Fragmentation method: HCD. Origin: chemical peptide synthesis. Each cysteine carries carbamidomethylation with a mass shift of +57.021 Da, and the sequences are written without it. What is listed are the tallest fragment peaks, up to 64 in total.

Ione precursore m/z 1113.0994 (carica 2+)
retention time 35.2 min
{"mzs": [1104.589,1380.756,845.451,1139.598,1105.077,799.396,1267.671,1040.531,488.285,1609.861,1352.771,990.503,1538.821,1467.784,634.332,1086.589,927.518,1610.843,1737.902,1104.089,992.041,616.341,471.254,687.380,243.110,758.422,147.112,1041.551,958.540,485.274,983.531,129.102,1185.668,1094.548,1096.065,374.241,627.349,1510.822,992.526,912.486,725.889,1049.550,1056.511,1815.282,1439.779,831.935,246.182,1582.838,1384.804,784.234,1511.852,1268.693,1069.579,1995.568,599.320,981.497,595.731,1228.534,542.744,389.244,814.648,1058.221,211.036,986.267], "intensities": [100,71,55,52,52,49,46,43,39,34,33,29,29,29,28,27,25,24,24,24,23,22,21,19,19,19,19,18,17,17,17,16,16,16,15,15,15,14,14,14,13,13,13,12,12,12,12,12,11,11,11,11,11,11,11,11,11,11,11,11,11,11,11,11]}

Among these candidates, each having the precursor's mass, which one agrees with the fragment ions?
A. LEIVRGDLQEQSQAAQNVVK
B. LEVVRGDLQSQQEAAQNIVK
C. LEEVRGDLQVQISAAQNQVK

LEEVRGDLQVQISAAQNQVK, option C. Matched fragment ions of the b and y series: 4 for A, 4 for B and 27 for C.

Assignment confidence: 99%
Peak assignments: y_1 +K at 147.112, y_2 +V at 246.182, y_3 +Q at 374.241, y_4 +N at 488.285, y_5 +Q at 616.341, y_6 +A at 687.380, y_7 +A at 758.422, y_8 +S at 845.451, y_9 +I at 958.540, y_10 +Q at 1086.589, y_11 +V at 1185.668, y_17^2+ at 927.518, y_18^2+ +E at 992.041, b_4 at 471.254, b_5 +R at 627.349, b_7 +GD at 799.396, b_8 +L at 912.486, b_9 +Q at 1040.531, b_10 +V at 1139.598, b_11 +Q at 1267.671, b_11^2+ at 634.332, b_12 +I at 1380.756, b_13 +S at 1467.784, b_14 +A at 1538.821, b_15 +A at 1609.861, b_16 +Q at 1737.902, b_18^2+ +NQ at 990.503, y_1-18 at 129.102, y_5-17 at 599.320, y_10-17 at 1069.579, y_18-17^2+ at 983.531, b_13-17^2+ at 725.889, b_18-18^2+ at 981.497, a_14 at 1510.822, prec-18^2+ at 1104.089, prec-17^2+ at 1104.589, internal QN at 243.110